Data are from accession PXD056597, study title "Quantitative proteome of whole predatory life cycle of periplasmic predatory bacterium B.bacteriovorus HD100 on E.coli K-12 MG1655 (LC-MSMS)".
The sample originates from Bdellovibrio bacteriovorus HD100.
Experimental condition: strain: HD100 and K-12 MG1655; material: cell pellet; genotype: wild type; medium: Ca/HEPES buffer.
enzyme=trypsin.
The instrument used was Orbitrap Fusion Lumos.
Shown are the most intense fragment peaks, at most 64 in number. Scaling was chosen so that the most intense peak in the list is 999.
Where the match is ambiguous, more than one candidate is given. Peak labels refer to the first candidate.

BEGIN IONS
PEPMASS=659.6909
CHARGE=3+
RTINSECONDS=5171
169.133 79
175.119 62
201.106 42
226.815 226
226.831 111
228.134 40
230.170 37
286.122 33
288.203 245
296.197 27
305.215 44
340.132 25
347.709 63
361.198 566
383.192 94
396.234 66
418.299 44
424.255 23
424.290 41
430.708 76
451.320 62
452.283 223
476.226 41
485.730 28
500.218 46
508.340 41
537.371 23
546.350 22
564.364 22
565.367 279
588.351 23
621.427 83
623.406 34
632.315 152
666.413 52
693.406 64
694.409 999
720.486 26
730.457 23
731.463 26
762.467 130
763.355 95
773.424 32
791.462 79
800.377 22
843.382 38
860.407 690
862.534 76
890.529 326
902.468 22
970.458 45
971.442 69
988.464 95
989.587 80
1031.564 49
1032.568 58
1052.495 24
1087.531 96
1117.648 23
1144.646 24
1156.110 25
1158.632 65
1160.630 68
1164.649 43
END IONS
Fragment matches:
175.119,y1
228.134,VQ internal
286.122,PMG internal
296.197,PVV internal
305.215,cleaved tag
361.198,y2
424.255,PVVQ internal
424.290,a1
430.708,y7²⁺
452.283,b1
476.226,y3
485.730,y8-H2O²⁺
500.218,PMGVD internal
537.371,a2
565.367,b2
632.315,y5
666.413,a3
694.409,b3
763.355,y6
791.462,b4
843.382,y7-NH3
860.407,y7
862.534,a5
890.529,b5
970.458,y8-H2O
971.442,y8-NH3
988.464,y8
1087.531,y9
1117.648,b7
What it could be:
1. [TMTpro]-FIEPVVQPMGVDWR - 0.99
Modifications: a TMTpro tag on the N-terminus
Molecular formula: C86[13C]7H142N20[15N]2O23S
Monoisotopic mass: 1976.0514 Da
Error: -0.3 ppm
Bonds covered: 12 of 13
From protein: Ferrous iron transport protein B (feoB, Q6MLY6)
Protein's organism: Bdellovibrio bacteriovorus
Residues the ladder does not order: G10-V11
Probable co-eluting peptide: [TMTpro]-IEALWDLR (2+, m/z 660.39): y2 288.203, b4 731.463, y6 773.424, y7 902.468, b6 1032.568